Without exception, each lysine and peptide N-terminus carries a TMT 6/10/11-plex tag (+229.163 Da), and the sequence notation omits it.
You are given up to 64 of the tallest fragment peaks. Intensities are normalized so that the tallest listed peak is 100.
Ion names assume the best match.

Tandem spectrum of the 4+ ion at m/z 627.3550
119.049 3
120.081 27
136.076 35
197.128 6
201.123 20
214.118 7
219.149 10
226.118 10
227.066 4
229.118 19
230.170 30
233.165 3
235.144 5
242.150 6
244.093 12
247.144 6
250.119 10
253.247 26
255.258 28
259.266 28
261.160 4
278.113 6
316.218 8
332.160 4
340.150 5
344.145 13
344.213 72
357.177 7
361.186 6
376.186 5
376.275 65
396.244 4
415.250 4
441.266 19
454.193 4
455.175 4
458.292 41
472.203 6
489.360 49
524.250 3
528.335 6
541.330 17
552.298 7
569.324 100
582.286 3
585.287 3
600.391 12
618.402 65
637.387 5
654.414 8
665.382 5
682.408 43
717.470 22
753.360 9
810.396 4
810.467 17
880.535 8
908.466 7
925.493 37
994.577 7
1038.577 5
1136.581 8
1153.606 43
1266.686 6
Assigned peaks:
y1	376.275
y2	489.360
y3	618.402
y4	717.470
y5	880.535
y6	994.577
b1	344.213
b2	441.266
b3	569.324
b4	682.408
b5	810.467
b6	925.493
b7	1038.577
b8	1153.606
b9	1266.686
y3-H2O	600.391
b3-NH3	552.298
b4-NH3	665.382
b6-NH3	908.466
b8-NH3	1136.581
a1	316.218
a3	541.330
a4	654.414
int. DL-CO	201.123
int. VN	214.118
int. FV-CO	219.149
int. PQ	226.118
int. DL	229.118
int. IF-CO	233.165
int. QL	242.150
int. QD	244.093
int. FV	247.144
int. NY-CO	250.119
int. IF	261.160
int. NY	278.113
int. DLD	344.145
int. LQD	357.177
int. FVN	361.186
int. DIF	376.186
int. QDLD	472.203
int. FVNY	524.250
int. PQLQD	582.286
imm(F)	120.081
imm(Y)	136.076
whole tag	230.170
Best hit: NPQLQDLDIFVNYVEIK
Match confidence: 0.99
Molecular formula: C110[13C]8H186N24[15N]2O33
Calculated monoisotopic mass: 2505.3885 Da
Bonds covered: 15 of 16
Residues the ladder does not order: F10-V11

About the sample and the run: Organism(s): Lathyrus oleraceus subsp. oleraceus. Sample conditions: material: seed protein isolate. Protease for the digest: trypsin. Recorded on Q Exactive.